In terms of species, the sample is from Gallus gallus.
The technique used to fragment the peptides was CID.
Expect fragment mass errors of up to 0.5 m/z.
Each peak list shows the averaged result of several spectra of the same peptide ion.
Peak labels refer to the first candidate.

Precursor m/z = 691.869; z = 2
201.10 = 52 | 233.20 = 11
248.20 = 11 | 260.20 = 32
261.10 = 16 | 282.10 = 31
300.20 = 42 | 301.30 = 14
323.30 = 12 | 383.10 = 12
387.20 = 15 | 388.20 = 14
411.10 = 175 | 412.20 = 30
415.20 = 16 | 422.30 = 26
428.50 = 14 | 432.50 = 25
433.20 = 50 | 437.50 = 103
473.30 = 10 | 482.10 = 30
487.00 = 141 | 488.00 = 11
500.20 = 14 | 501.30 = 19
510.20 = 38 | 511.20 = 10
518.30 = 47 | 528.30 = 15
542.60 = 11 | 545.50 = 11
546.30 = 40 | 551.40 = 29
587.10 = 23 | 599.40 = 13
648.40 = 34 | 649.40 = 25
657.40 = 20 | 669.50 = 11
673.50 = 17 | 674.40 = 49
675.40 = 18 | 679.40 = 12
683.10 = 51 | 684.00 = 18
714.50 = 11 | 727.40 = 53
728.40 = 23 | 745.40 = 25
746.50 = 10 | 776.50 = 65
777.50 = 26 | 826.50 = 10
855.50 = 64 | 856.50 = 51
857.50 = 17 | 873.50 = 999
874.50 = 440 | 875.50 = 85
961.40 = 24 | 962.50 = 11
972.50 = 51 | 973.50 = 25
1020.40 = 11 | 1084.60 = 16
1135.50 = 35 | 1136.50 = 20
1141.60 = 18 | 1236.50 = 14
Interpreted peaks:
422.30: y3+ +FQK
776.50: y6+ +PKE
873.50: y7+ +P
437.50: y7++
972.50: y8+ +V
487.00: y8++
282.10: b3+ +Q(pyro)VA
411.10: b4+ +E
510.20: b5+ +V
961.40: b9+
855.50: y7-H2O+
412.20: b4+ isotope
511.20: b5+ isotope
777.50: y6+ isotope
874.50: y7+ isotope
962.50: b9+ isotope
973.50: y8+ isotope
Possible peptides:
* Q(pyro)VAEVPPKEFQK, almost certain
Molecular formula: C64H99N15O19; Intensity explained: 64%; Protein match: Vitellogenin-1 (VTG1, P87498); Position in protein: 271-282; Species: Gallus gallus; Order not fixed by the main ion series: Q1-A3, P7-E9, F10-K12